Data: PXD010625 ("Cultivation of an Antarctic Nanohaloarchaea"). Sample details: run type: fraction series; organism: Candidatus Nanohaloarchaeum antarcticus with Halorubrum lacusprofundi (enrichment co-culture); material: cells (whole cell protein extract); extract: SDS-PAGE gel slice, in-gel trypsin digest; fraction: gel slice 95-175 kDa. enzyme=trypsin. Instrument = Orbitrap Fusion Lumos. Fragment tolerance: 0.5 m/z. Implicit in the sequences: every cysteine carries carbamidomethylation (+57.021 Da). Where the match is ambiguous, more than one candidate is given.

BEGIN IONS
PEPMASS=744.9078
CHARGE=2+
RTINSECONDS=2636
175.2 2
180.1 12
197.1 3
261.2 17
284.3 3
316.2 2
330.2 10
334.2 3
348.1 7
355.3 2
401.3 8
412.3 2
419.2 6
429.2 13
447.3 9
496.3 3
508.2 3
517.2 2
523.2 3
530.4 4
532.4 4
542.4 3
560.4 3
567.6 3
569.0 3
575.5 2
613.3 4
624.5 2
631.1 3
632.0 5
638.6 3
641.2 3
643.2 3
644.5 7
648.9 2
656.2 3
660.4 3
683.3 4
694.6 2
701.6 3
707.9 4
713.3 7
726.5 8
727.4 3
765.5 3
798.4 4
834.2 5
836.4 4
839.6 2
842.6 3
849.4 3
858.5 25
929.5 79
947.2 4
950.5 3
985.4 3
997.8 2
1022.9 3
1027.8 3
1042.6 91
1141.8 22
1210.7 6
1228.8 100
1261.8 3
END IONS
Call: LM[Oxidation]SVIADVNELIR (near certain, 99%)
Mods: oxidation on M2 | Theoretical neutral mass: 1487.8018 Da | Precursor mass error: -0.5 ppm | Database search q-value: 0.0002 | Measured neutral mass: 1487.801 Da | Order not shown by the fragments: L1-M2, D7-V8
Interpreted peaks:
  175.2 y1
  401.3 y3
  530.4 y4
  644.5 y5
  858.5 y7
  929.5 y8
  1042.6 y9
  1141.8 y10
  1228.8 y11
  261.2 b2
  348.1 b3
  447.3 b4
  560.4 b5
  726.5 y6-NH3
  1210.7 y11-H2O
  330.2 b3-H2O
  429.2 b4-H2O
  542.4 b5-H2O
  613.3 b6-H2O
  419.2 a4
  532.4 a5
  727.4 y6-NH3 isotope